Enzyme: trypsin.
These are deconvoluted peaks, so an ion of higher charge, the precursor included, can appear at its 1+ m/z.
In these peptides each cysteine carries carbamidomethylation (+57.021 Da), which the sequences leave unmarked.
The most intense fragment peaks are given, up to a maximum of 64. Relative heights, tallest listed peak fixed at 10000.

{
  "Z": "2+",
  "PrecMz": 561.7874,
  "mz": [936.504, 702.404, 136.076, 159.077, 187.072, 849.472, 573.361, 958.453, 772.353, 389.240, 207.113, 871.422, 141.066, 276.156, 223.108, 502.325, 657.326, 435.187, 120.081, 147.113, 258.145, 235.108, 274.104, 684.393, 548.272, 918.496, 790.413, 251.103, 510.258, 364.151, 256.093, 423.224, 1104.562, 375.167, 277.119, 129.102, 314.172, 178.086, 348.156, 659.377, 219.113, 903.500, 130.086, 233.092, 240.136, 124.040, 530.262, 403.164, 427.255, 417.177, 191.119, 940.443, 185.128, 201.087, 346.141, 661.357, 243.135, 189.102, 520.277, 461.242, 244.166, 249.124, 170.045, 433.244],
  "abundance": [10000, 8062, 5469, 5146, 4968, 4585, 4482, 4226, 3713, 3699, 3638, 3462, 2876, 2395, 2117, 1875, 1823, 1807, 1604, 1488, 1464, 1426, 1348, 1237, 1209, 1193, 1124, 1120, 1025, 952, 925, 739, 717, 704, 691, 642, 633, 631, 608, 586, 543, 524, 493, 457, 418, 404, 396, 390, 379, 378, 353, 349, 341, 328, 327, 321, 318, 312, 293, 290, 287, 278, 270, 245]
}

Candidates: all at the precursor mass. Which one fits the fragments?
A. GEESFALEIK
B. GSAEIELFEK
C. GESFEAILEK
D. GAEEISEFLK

It's C: GESFEAILEK. b and y ions matched: 6 for A, 3 for B, 10 for C and 2 for D.

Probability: 0.99
Peaks accounted for:
ion	m/z
y1	147.113
y2	276.156
y3	389.240
y4	502.325
y5	573.361
y6	702.404
y7	849.472
y8	936.504
b2	187.072
b3	274.104
y1-H2O	129.102
y1-NH3	130.086
y2-H2O	258.145
y6-H2O	684.393
y8-H2O	918.496
b3-H2O	256.093
b4-H2O	403.164
b9-H2O	958.453
a2	159.077
internal AI	185.128
internal EA	201.087
internal SF-CO	207.113
internal SF	235.108
internal LE	243.135
internal FE-CO	249.124
internal FE	277.119
internal EAI	314.172
internal ESF-H2O	346.141
internal FEA	348.156
internal ESF	364.151
internal EAIL	427.255
internal SFEA	435.187
internal FEAI	461.242
F immonium	120.081